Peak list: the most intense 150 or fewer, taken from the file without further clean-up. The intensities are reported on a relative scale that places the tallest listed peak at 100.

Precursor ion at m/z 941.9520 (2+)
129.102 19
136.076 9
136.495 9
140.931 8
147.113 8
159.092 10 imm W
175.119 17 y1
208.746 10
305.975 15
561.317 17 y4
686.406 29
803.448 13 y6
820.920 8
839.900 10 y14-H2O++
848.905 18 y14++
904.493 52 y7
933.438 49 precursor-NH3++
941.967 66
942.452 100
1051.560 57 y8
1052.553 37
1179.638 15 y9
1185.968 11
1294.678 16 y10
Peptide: WGTDEDKFTEILC(+57.02)LR
Reliability: 0.99
Modifications: carbamidomethylation on C13
Elemental formula: C83H127N21O27S
Calculated mass: 1881.8931 Da
Precursor error: -1.9 ppm
Matched intensity: 45%
Cleavages seen: 8 of 14
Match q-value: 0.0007
Source protein: Annexin A3 (ANXA3, P12429)
Protein positions: 190-204
Protein's organism: Homo sapiens
Measured neutral mass: 1881.889 Da
Residues the ladder does not order: G2-E5, E10-I11, L12-L14

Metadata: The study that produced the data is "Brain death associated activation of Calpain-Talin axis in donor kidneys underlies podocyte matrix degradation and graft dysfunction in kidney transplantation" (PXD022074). Biological source: Homo sapiens. The sample: run type: fraction series; material: kidney cortex biopsy, pooled; fraction: gel slice 16. Proteins were digested with trypsin. The experiment used Q Exactive HF as its mass spectrometer.